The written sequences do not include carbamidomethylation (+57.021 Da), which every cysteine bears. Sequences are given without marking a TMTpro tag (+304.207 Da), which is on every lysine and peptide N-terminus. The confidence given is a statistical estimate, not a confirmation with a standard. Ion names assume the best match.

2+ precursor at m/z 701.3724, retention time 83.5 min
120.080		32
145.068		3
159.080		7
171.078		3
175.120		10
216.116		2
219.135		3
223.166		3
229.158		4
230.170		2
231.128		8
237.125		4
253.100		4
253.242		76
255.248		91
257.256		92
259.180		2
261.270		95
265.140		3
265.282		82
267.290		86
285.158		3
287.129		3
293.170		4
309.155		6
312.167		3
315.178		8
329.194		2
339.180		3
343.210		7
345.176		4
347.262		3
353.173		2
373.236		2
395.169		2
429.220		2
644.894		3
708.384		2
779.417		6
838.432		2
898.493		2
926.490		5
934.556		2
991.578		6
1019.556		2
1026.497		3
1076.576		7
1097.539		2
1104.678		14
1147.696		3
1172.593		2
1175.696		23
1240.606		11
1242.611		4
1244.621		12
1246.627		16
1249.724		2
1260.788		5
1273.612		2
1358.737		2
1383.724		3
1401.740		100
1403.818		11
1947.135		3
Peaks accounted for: 120.080 F immonium, 175.120 y1, 312.167 y5^2+, 329.194 y3, 339.180 y6-NH3^2+, 708.384 b5, 779.417 b6, 838.432 y8, 898.493 a7, 926.490 b7, 1026.497 y10, 1401.740 p
Ranked matches:
1) ASTGSAFFPGR (confidence 0.90)
Modified residues: only the fixed ones | Chemical formula: C57[13C]7H97N15[15N]2O18 | Error: -5.0 ppm | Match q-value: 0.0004 | Protein's organism: Cricetulus griseus | Measured neutral mass: 1400.730 Da

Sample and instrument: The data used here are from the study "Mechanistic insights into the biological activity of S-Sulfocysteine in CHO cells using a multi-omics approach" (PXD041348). The sample under study is from Cricetulus griseus. Recorded for this sample: run type: fraction series; strain: CHO-K1 GS; material: cells; extract: tryptic peptides, high pH reversed-phase fraction; fraction: fraction 4. The digest was prepared with trypsin. MS/MS acquired on timsTOF Pro.